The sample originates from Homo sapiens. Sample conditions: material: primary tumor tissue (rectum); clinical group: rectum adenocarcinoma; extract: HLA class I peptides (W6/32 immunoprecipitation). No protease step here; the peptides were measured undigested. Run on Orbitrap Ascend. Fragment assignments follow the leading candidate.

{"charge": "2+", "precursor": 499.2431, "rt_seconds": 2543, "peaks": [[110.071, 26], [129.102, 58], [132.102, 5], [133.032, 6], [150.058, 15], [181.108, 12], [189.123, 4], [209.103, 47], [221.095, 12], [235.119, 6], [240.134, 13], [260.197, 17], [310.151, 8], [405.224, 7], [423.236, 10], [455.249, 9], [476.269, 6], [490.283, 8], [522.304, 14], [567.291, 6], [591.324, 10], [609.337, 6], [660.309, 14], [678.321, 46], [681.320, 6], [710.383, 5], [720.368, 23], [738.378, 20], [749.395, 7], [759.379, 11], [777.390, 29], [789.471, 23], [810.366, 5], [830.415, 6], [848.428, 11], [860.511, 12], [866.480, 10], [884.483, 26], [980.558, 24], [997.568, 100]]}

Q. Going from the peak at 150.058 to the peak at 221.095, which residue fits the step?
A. A gap of 71.037 fits alanine (A), residue mass 71.037.

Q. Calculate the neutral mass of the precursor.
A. 996.472 Da, calculated as (m/z − 1.00728) × 2.

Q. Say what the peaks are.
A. 150.058 [y1 +M] | 221.095 [y2 +A] | 235.119 [b2 +HP] | 678.321 [b6] | 777.390 [b7 +V] | 848.428 [b8 +A] | 660.309 [b6-H2O] | 759.379 [b7-H2O] | 830.415 [b8-H2O] | 749.395 [a7] | 110.071 [immonium H]

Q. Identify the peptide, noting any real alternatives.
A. HPIDSQVAM (0.99)
Probable second peptide in the scan: HATIVSEKL (2+, m/z 499.29): 132.102 [y1] | 209.103 [b2] | 260.197 [y2] | 310.151 [b3] | 423.236 [b4] | 476.269 [y4] | 522.304 [b5] | 609.337 [b6] | 738.378 [b7] | 789.471 [y7] | 860.511 [y8] | 866.480 [b8]